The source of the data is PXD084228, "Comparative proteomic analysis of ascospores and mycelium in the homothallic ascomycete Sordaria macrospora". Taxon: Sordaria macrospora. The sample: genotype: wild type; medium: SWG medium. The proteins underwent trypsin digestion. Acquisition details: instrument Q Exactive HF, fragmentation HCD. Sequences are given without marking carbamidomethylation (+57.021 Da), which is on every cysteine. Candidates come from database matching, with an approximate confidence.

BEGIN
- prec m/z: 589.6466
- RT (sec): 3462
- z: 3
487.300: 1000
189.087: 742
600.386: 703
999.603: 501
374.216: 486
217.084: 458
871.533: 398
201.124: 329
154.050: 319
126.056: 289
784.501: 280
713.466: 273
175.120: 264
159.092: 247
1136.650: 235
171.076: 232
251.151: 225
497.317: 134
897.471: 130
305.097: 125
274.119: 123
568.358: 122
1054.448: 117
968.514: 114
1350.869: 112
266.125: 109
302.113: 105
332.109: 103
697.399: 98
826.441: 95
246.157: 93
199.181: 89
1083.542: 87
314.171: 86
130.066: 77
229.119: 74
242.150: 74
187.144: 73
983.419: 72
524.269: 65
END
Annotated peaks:
ion	m/z
y1	175.12
y2	246.16
y3	374.22
y4	487.30
y5	600.39
y6	713.47
y7	784.50
y8	871.53
y9	999.60
y10	1136.65
b2	217.08
b3	332.11
b8	983.42
b9	1054.45
a2	189.09
int. LQ	242.15
int. LH	251.15
int. HQ	266.13
int. DW-CO	274.12
int. DW	302.11
imm. W	159.09
Ranking:
* SEDWLHQSALLLQAR: very strong
Modified residues: none | Intensity explained: 71% | Backbone bonds with an ion: 12 of 14 | Protein: SRP9 domain-containing protein (SMACR_02160, A0A8S8ZYP5) | Position in protein: 7-21 | Protein's organism: Sordaria macrospora | Order not fixed by the main ion series: S1-E2, W4-L5